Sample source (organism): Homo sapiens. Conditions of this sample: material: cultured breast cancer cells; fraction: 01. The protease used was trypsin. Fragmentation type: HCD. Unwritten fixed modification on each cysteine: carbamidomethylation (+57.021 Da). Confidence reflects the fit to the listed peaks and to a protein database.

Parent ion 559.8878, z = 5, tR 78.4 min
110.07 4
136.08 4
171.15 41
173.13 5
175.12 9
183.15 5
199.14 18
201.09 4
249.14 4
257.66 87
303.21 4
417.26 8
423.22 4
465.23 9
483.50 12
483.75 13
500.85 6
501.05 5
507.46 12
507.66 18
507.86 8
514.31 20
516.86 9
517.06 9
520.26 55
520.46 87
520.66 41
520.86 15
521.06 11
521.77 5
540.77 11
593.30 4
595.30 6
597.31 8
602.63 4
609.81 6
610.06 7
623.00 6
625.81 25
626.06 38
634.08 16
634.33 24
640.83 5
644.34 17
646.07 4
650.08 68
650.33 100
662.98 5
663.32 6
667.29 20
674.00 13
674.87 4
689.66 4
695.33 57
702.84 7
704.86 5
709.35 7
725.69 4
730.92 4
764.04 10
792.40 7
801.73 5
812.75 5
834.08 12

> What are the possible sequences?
{"VVPPLDEDGRSLLSQM[+15.9949]LHYDPNKR": "near certain"}

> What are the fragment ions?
{"110.07": "immonium H", "136.08": "immonium Y", "171.15": "a2+", "175.12": "y1+", "199.14": "b2+", "249.14": "y4-NH3++", "257.66": "y4++", "303.21": "y2+", "417.26": "y3+", "423.22": "internal PPLD", "465.23": "y7++", "500.85": "y21^5", "501.05": "y21^5 M+1", "514.31": "y4+", "520.26": "y22^5", "520.46": "y22^5 M+1", "520.66": "y22^5 M+2", "520.86": "y22^5 M+3", "521.77": "y8++", "595.30": "y9++", "644.34": "y16+++", "667.29": "internal PPLDED", "702.84": "y11++", "725.69": "y18+++", "764.04": "y19+++", "792.40": "y6+", "801.73": "y20+++", "834.08": "y21+++"}